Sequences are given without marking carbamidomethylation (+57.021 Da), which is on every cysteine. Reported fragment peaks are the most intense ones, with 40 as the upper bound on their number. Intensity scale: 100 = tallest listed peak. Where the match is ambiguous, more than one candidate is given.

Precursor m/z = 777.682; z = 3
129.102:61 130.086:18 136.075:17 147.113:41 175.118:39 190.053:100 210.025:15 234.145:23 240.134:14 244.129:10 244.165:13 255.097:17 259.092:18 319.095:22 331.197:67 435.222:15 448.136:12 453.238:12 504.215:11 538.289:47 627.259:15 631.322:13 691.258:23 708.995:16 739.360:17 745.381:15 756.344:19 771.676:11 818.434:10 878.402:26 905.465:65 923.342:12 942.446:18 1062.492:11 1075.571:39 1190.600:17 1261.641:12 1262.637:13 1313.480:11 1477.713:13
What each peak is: 147.113: y1 +K | 234.145: y2 +S | 331.197: y3 +P | 818.434: y7 | 905.465: y8 +S | 453.238: y8 2+ | 1075.571: y10 +GL | 538.289: y10 2+ | 1190.600: y11 +D | 1261.641: y12 +A | 631.322: y12 2+ | 1477.713: y14 +SE | 739.360: y14 2+ | 878.402: y16 2+ +DY | 942.446: y17 2+ +K | 190.053: b1 +[+42.0106]-M[+15.9949] | 319.095: b2 +E | 448.136: b3 +E | 691.258: b5 +KD | 1313.480: b11 | 129.102: y1-H2O | 130.086: y1-NH3 | 1062.492: y19-H2O 2+ | 255.097: b2-CH4SO | 627.259: b5-CH4SO | 923.342: b7-H2O | 756.344: parent-CH4SO 3+ | 771.676: parent-H2O 3+ | 244.129: internal KD | 259.092: internal EE | 136.075: Imm-Y | 1262.637: y12 isotope
Top hit: [+42.0106]-M[+15.9949]EEKDYSEADGLSERTTPSK
Match confidence: 0.99
Alternatives: n/a
PTMs: acetylation on the N-terminus and oxidation on M1; Formula: C95H151N25O41S; Matched intensity: 85%; Bonds covered: 15 of 19; From protein: Band 4.1-like protein 1 (EPB41L1, Q9H4G0); Residues: 63-82; Protein's organism: Homo sapiens; Neutral mass: 2330.024 Da

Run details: Derived from Homo sapiens. The sample: clinical group: histologically normal; time: adult; material: frontal cortex; extract: basic reversed-phase peptide fractionation; method: basic reversed-phase fractionation, LTQ Orbitrap Elite; fraction: 05. Acquired with HCD fragmentation.